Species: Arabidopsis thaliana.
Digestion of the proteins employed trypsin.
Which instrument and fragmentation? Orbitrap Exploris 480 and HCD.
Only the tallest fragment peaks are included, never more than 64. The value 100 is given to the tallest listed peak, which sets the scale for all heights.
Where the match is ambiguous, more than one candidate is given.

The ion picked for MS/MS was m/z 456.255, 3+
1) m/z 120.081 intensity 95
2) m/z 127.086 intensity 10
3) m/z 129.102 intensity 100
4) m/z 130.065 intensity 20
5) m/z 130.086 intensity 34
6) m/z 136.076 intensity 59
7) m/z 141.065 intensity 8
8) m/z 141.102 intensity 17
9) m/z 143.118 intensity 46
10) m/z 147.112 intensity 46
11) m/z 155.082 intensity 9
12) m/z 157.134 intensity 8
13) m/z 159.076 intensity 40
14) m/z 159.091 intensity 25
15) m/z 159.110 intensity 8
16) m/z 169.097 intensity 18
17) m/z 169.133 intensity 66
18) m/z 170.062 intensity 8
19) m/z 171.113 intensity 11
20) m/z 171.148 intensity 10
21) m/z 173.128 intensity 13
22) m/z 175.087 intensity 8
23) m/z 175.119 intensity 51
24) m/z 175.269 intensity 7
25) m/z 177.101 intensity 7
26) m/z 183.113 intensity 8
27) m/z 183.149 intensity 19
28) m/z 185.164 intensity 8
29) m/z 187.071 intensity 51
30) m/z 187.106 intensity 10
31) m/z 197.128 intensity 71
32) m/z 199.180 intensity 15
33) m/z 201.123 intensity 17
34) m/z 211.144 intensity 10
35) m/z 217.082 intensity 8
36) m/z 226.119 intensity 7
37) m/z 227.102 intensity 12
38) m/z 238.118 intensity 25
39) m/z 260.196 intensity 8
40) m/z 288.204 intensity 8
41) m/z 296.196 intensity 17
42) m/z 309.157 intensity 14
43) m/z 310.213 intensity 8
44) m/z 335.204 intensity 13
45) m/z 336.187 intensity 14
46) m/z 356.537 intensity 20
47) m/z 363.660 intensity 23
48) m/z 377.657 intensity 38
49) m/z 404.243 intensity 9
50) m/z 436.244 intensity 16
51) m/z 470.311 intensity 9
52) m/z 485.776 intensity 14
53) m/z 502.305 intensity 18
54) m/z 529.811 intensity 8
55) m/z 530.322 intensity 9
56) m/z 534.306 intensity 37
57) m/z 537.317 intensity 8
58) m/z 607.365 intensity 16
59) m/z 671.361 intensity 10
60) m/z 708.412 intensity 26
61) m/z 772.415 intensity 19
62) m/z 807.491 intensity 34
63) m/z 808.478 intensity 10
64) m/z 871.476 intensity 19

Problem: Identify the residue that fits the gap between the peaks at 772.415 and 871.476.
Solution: The step is 99.061; valine (V) has residue mass 99.068 and matches it.

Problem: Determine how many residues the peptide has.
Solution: 12 amino acid residues.

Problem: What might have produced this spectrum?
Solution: DALPVVTHIVM(ox)R
Match confidence: 0.99

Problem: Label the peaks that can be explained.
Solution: b2 = 187.071, y1 = 175.119, a2 = 159.076, y4 = 534.306, y6-CH4SO = 708.412, y9^3 = 356.537, y6 = 772.415, y7 = 871.476, y5-CH4SO = 607.365, y7^2 = 436.244, y8^2 = 485.776, y5^2 = 336.187, y5 = 671.361, y7-CH4SO^2 = 404.243, y4-CH4SO = 470.311